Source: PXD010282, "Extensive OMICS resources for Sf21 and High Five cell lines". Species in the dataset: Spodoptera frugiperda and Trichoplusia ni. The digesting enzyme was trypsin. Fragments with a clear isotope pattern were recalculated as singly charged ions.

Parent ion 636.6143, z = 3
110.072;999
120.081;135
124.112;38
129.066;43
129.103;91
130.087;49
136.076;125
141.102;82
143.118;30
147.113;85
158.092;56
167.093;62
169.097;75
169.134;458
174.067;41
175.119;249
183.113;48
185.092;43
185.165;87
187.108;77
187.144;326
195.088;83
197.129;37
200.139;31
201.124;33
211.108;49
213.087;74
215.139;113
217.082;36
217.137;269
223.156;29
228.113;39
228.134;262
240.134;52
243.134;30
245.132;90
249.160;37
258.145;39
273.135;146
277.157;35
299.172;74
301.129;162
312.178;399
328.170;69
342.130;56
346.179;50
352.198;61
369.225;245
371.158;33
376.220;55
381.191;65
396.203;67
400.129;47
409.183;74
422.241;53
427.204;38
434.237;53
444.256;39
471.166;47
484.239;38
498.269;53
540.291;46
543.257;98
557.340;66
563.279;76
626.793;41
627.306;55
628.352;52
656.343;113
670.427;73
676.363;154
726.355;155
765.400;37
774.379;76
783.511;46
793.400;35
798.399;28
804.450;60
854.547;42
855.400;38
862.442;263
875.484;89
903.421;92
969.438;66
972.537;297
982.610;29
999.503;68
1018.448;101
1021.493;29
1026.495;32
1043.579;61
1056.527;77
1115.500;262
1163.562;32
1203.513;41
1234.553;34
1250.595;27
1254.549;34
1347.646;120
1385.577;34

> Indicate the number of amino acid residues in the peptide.
The peptide has 16 residues.

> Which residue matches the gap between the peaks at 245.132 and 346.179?
Subtraction gives 101.047, which matches the residue mass of threonine (T) (101.048).

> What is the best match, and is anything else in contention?
LMTIMDSM(ox)NEGELDHR [probable, 85%]; LMTIM(ox)DSMNEGELDHR [unlikely, 10%]

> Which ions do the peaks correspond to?
- 175.119: y1
- 312.178: y2
- 427.204: y3
- 540.291: y4
- 726.355: y6
- 855.400: y7
- 969.438: y8
- 1203.513: y10
- 245.132: b2
- 346.179: b3
- 158.092: y1-NH3
- 1385.577: y12-CH4SO
- 328.170: b3-H2O
- 217.137: a2
- 110.072: imm(H)